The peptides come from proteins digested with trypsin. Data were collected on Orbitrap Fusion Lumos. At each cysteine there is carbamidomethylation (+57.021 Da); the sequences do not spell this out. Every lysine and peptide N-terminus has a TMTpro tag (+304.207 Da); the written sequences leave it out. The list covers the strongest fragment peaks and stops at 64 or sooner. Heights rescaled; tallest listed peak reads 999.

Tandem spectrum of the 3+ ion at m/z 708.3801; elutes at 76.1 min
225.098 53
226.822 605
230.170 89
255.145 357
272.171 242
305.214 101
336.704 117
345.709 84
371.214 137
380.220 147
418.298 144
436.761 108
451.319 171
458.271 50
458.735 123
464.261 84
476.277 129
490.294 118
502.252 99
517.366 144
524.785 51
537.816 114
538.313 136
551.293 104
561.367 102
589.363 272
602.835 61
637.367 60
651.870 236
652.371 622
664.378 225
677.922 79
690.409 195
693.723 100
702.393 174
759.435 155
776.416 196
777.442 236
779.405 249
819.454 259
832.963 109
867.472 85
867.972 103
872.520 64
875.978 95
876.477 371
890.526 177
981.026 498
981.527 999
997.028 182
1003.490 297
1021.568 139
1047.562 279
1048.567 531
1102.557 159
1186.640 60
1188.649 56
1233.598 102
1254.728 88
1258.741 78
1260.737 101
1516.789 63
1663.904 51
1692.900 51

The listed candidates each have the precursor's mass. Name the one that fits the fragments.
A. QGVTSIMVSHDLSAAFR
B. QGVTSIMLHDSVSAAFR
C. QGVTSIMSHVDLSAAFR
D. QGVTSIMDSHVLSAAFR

A, that is, QGVTSIMVSHDLSAAFR.

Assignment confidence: 99%
Peak identities:
y4	464.261
y5	551.293
y6	664.378
y7	779.405
y8++	458.735
y9	1003.490
y9++	502.252
y10	1102.557
y11	1233.598
b2	490.294
b3	589.363
b4	690.409
b5	777.442
b6	890.526
b7	1021.568
b5-H2O	759.435
b6-H2O	872.520
a3	561.367
tag ion	305.214